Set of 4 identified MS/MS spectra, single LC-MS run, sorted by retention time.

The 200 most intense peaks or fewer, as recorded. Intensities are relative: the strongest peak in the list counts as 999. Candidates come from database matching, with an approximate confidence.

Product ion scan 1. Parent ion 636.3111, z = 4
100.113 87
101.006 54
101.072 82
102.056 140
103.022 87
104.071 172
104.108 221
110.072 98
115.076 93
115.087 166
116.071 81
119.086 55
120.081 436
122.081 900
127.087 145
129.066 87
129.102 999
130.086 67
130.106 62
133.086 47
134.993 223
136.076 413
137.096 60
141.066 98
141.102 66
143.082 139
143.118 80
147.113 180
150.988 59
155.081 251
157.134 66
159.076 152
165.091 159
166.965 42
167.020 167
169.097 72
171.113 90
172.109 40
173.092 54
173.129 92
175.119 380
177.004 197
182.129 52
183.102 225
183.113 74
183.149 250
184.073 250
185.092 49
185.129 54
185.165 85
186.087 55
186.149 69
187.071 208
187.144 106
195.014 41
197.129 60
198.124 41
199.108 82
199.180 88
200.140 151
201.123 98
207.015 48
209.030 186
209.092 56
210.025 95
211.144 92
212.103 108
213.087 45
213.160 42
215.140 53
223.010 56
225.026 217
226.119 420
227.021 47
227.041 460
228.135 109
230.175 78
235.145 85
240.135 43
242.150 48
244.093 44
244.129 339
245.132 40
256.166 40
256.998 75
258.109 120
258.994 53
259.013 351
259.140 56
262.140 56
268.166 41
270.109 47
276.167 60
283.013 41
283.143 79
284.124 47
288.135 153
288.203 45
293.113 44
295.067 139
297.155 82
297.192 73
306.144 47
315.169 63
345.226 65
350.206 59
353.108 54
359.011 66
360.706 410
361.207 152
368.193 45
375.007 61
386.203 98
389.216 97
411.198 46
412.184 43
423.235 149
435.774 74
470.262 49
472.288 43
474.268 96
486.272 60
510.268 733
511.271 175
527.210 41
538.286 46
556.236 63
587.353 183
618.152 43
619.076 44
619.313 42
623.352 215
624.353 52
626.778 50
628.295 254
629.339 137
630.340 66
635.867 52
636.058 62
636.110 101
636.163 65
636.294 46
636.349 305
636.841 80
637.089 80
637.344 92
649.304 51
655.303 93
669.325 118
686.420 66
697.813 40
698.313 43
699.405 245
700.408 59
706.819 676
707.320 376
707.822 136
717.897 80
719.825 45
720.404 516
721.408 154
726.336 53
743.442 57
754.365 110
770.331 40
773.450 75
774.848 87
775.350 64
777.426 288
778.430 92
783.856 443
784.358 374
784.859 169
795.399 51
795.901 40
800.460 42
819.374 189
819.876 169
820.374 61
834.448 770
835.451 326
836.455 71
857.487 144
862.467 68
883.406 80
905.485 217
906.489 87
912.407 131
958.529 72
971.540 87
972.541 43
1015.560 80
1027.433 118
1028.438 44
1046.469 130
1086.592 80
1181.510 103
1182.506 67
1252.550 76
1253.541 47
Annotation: 175.12 (y1 +R) | 276.17 (y2 +T) | 423.24 (y3 +F) | 510.27 (y4 +S) | 623.35 (y5 +I) | 720.40 (y6 +P) | 360.71 (y6++) | 777.43 (y7 +G) | 389.22 (y7++) | 834.45 (y8 +G) | 905.49 (y9 +A) | 143.08 (b2 +AA) | 258.11 (b3 +D) | 386.20 (b4 +K) | 669.33 (b7 +PAD) | 726.34 (b8 +G) | 912.41 (b10 +AD) | 649.30 (b14++) | 706.82 (b15++ +D) | 783.86 (b17++ +PG) | 819.37 (b18++ +A) | 883.41 (b20++ +AG) | 259.14 (y2-NH3) | 368.19 (b4-H2O) | 185.09 (b4-NH3++) | 697.81 (b15-H2O++) | 774.85 (b17-H2O++) | 115.09 (a2) | 186.09 (internal AGG) | 212.10 (internal GGP) | 226.12 (internal PGA) | 244.09 (internal ADG) | 268.17 (internal GPI) | 270.11 (internal DPG) | 283.14 (internal AGGP) | 284.12 (internal PAD) | 297.16 (internal PGAA) | 297.19 (internal KPA) | 315.17 (internal ADK) | 411.20 (internal PGAAGG) | 412.18 (internal PADGA) | 527.21 (internal PADGAD) | 102.06 (imm E) | 120.08 (imm F) | 361.21 (y6++ isotope) | 511.27 (y4 isotope) | 624.35 (y5 isotope) | 698.31 (b15-H2O++ isotope) | 707.32 (b15++ isotope) | 707.82 (b15++ 2nd isotope) | 721.41 (y6 isotope) | 775.35 (b17-H2O++ isotope) | 778.43 (y7 isotope) | 784.36 (b17++ isotope) | 784.86 (b17++ 2nd isotope) | 819.88 (b18++ isotope) | 820.37 (b18++ 2nd isotope) | 835.45 (y8 isotope) | 836.46 (y8 2nd isotope) | 906.49 (y9 isotope)
Interpretation: AADKPADGADKEGADPGAAGGPISFTR
ID confidence: 99%
Calculated monoisotopic mass: 2541.2096 Da; Mass error: +2.3 ppm

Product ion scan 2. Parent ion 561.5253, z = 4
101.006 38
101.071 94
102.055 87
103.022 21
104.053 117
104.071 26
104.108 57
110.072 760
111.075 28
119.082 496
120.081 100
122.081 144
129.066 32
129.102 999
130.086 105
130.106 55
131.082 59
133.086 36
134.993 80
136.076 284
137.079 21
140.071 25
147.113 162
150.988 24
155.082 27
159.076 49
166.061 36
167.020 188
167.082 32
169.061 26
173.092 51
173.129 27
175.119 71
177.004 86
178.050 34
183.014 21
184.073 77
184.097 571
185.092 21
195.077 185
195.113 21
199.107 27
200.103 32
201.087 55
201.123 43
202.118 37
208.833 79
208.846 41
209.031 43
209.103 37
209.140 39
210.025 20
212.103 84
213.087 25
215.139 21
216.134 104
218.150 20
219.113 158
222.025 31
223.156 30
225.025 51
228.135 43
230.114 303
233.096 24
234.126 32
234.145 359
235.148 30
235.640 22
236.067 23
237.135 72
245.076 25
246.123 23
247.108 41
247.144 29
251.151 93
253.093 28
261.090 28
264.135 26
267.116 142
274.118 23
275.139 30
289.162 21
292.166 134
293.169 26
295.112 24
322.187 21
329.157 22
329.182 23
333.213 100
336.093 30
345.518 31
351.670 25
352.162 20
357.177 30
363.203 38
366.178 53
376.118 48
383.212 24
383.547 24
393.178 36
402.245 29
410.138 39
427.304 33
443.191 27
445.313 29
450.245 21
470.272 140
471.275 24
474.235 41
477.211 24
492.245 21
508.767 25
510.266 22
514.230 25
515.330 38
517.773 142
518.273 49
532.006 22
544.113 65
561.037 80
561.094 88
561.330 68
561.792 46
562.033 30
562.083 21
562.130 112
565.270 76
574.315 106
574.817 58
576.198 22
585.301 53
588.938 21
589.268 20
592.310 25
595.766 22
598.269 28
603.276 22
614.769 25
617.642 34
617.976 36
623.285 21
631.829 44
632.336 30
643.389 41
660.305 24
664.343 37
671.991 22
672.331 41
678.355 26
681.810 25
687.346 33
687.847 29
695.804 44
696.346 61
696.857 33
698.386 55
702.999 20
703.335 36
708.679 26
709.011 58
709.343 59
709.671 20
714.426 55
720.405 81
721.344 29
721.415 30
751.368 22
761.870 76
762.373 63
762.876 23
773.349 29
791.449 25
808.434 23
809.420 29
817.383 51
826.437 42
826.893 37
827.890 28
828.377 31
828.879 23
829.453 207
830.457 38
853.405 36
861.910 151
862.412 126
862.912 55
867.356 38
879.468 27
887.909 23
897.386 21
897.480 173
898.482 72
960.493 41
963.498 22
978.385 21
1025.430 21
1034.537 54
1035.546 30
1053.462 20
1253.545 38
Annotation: 147.11 (y1 +K) | 234.15 (y2 +S) | 333.21 (y3 +V) | 470.27 (y4 +H) | 235.64 (y4++) | 585.30 (y5 +D) | 698.39 (y6 +L) | 826.44 (y7 +Q) | 897.48 (y8 +A) | 1034.54 (y9 +H) | 517.77 (y9++) | 345.52 (y9+++) | 574.32 (y10++ +L) | 383.21 (y10+++) | 631.83 (y11++ +D) | 696.35 (y12++ +E) | 761.87 (y13++ +M) | 861.91 (y15++ +AE) | 617.64 (y16+++ +K) | 671.99 (y17+++ +Y) | 230.11 (b2 +TQ) | 393.18 (b3 +Y) | 592.31 (b5 +KA) | 773.35 (b13++) | 129.10 (y1-H2O) | 130.09 (y1-NH3) | 216.13 (y2-H2O) | 808.43 (y7-H2O) | 809.42 (y7-NH3) | 879.47 (y8-H2O) | 508.77 (y9-H2O++) | 687.35 (y12-H2O++) | 817.38 (y14-H2O++) | 212.10 (b2-H2O) | 213.09 (b2-NH3) | 703.34 (b6-H2O) | 202.12 (a2) | 322.19 (internal LHA) | 329.18 (internal KAE) | 352.16 (internal DHV) | 357.18 (internal QLD) | 363.20 (internal YKA) | 366.18 (internal DLH) | 376.12 (internal MED) | 450.25 (internal LHAQ) | 492.25 (internal YKAE) | 101.07 (imm Q) | 102.06 (imm E) | 104.05 (imm M) | 110.07 (imm H) | 136.08 (imm Y) | 111.08 (imm H isotope) | 130.11 (y1-H2O isotope) | 137.08 (imm Y isotope) | 235.15 (y2 isotope) | 383.55 (y10+++ isotope) | 471.28 (y4 isotope) | 518.27 (y9++ isotope) | 574.82 (y10++ isotope) | 617.98 (y16+++ isotope) | 632.34 (y11++ isotope) | 672.33 (y17+++ isotope) | 687.85 (y12-H2O++ isotope) | 762.37 (y13++ isotope) | 762.88 (y13++ 2nd isotope) | 862.41 (y15++ isotope) | 862.91 (y15++ 2nd isotope) | 898.48 (y8 isotope) | 1035.55 (y9 isotope)
Interpretation: TQYKAEMEDLHAQLDHVSK
ID confidence: 99%
Calculated monoisotopic mass: 2242.0688 Da; Mass error: +1.5 ppm
Probably mixed in: YMDAQLLNR (2+), giving 175.12 (y1) | 289.16 (y2) | 295.11 (b2) | 402.25 (y3) | 410.14 (b3) | 515.33 (y4) | 643.39 (y5) | 714.43 (y6) | 829.45 (y7) | 960.49 (y8)

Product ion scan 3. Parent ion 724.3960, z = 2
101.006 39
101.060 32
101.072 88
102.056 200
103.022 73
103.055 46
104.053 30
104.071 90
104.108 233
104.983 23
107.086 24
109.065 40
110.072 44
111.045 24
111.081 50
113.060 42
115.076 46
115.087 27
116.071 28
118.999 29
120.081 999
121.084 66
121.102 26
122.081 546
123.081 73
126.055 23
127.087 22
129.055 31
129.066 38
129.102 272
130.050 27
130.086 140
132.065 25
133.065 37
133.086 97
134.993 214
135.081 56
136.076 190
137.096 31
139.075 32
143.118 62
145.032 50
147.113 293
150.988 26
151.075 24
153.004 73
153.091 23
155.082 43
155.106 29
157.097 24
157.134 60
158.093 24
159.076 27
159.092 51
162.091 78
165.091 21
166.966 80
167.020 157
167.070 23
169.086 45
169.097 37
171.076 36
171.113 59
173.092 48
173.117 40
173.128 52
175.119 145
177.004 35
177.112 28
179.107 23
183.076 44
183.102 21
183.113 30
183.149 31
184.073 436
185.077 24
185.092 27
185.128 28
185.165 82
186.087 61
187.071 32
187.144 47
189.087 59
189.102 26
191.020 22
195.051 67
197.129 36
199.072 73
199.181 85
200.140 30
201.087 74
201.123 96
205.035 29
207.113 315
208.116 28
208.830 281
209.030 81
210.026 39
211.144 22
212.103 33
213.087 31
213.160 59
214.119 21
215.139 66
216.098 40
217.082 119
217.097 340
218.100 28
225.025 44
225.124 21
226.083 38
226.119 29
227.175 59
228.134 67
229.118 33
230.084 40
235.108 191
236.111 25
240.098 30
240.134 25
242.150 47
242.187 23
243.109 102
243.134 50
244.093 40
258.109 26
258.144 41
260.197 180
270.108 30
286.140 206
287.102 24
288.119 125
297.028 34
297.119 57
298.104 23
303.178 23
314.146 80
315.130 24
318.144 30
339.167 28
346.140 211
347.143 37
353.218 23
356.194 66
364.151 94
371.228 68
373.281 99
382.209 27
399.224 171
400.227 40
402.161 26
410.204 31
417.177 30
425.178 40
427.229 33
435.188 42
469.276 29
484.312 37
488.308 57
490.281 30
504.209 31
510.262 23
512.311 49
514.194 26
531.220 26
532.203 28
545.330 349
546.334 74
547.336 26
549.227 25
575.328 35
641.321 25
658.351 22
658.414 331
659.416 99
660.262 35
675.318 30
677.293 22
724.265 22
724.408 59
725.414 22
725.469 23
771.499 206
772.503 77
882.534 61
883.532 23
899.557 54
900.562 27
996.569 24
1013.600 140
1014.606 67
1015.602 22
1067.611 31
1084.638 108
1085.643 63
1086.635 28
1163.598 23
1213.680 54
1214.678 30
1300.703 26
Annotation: 147.11 (y1 +K) | 260.20 (y2 +I) | 373.28 (y3 +I) | 488.31 (y4 +D) | 545.33 (y5 +G) | 658.41 (y6 +L) | 771.50 (y7 +L) | 899.56 (y8 +Q) | 1013.60 (y9 +N) | 1084.64 (y10 +A) | 1213.68 (y11 +E) | 1300.70 (y12 +S) | 235.11 (b2 +FS) | 364.15 (b3 +E) | 435.19 (b4 +A) | 549.23 (b5 +N) | 677.29 (b6 +Q) | 129.10 (y1-H2O) | 130.09 (y1-NH3) | 242.19 (y2-H2O) | 882.53 (y8-NH3) | 996.57 (y9-NH3) | 1067.61 (y10-NH3) | 217.10 (b2-H2O) | 346.14 (b3-H2O) | 417.18 (b4-H2O) | 531.22 (b5-H2O) | 532.20 (b5-NH3) | 660.26 (b6-NH3) | 207.11 (a2) | 270.11 (internal SEA-H2O) | 286.14 (internal LGD) | 288.12 (internal SEA) | 297.12 (internal EAN-H2O) | 314.15 (internal ANQ) | 315.13 (internal EAN) | 356.19 (internal NQL) | 399.22 (internal LLGD) | 402.16 (internal SEAN) | 427.23 (internal ANQL) | 469.28 (internal NQLL) | 101.07 (imm Q) | 102.06 (imm E) | 120.08 (imm F) | 121.08 (imm F isotope) | 208.12 (a2 isotope) | 218.10 (b2-H2O isotope) | 236.11 (b2 isotope) | 347.14 (b3-H2O isotope) | 400.23 (internal LLGD isotope) | 546.33 (y5 isotope) | 547.34 (y5 2nd isotope) | 659.42 (y6 isotope) | 772.50 (y7 isotope) | 883.53 (y8-NH3 isotope) | 900.56 (y8 isotope) | 1014.61 (y9 isotope) | 1015.60 (y9 2nd isotope) | 1085.64 (y10 isotope) | 1214.68 (y11 isotope)
Interpretation: FSEANQLLGDIIK
ID confidence: 99%
Calculated monoisotopic mass: 1446.7718 Da; Mass error: +3.9 ppm

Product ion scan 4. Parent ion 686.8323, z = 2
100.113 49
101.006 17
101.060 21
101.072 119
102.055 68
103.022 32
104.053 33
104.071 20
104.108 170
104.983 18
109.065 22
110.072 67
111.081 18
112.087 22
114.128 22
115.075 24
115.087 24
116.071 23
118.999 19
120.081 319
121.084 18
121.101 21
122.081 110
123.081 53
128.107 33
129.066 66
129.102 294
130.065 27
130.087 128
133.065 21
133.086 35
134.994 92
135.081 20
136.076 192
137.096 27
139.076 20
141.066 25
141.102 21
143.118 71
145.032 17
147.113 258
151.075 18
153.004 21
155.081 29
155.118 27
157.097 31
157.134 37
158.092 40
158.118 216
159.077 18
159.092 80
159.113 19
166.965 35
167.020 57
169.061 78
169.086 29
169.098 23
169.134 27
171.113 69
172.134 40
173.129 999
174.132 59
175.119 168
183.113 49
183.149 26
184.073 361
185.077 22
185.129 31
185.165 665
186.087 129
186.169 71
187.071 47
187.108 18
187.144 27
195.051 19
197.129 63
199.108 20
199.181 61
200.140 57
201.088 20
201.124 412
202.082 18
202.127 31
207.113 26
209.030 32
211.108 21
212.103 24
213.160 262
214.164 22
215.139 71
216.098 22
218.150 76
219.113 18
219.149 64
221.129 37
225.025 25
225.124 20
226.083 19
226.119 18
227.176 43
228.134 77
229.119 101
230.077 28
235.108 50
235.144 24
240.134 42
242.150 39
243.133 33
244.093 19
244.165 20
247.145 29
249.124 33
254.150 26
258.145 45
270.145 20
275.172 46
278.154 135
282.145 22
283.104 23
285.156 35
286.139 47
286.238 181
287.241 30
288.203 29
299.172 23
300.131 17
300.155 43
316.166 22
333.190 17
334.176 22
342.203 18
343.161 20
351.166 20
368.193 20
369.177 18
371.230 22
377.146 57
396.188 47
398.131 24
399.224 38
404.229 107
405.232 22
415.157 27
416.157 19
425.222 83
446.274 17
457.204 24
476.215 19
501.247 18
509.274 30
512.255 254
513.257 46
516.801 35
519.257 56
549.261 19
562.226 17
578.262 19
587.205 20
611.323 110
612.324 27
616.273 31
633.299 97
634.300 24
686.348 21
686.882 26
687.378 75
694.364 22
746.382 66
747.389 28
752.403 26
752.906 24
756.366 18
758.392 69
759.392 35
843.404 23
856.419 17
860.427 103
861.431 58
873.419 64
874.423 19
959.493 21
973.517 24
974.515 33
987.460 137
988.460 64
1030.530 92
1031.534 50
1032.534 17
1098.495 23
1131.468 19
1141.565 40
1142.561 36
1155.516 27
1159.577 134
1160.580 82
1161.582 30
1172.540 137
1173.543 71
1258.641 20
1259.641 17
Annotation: 147.11 (y1 +K) | 278.15 (y2 +M) | 425.22 (y3 +F) | 512.26 (y4 +S) | 611.32 (y5 +V) | 758.39 (y6 +F) | 873.42 (y7 +D) | 987.46 (y8 +N) | 1172.54 (y10 +GQ) | 201.12 (b2 +SL) | 258.15 (b3 +G) | 129.10 (y1-H2O) | 130.09 (y1-NH3) | 1098.50 (y9-NH3) | 549.26 (y9-H2O++) | 1155.52 (y10-NH3) | 578.26 (y10-NH3++) | 183.11 (b2-H2O) | 240.13 (b3-H2O) | 368.19 (b4-H2O) | 369.18 (b4-NH3) | 843.40 (b8-H2O) | 173.13 (a2) | 299.17 (internal LGQ) | 300.13 (internal GQN) | 316.17 (internal FVS-H2O) | 334.18 (internal FVS) | 377.15 (internal NDF) | 415.16 (internal GQND) | 476.22 (internal NDFV) | 101.07 (imm Q) | 104.05 (imm M) | 120.08 (imm F) | 121.08 (imm F isotope) | 174.13 (a2 isotope) | 202.13 (b2 isotope) | 513.26 (y4 isotope) | 612.32 (y5 isotope) | 759.39 (y6 isotope) | 874.42 (y7 isotope) | 988.46 (y8 isotope) | 1173.54 (y10 isotope)
Interpretation: SLGQNDFVSFMK
ID confidence: 99%
Calculated monoisotopic mass: 1371.6493 Da; Mass error: +0.6 ppm
Probably mixed in: IVEGLNLNDWAK (2+), giving 213.16 (b2) | 218.15 (y2) | 342.20 (b3) | 399.22 (b4) | 404.23 (y3) | 519.26 (y4) | 633.30 (y5) | 746.38 (y6) | 860.43 (y7) | 973.52 (y8) | 1030.53 (y9) | 1159.58 (y10) | 1258.64 (y11)

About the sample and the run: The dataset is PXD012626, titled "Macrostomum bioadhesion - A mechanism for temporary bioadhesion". This one is from Macrostomum lignano. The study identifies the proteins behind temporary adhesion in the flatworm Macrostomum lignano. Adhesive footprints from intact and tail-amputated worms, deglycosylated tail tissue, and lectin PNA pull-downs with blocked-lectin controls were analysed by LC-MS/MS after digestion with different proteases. Sample conditions: strain: DV1. Digest: trypsin. Spectra were recorded on Q Exactive using HCD fragmentation.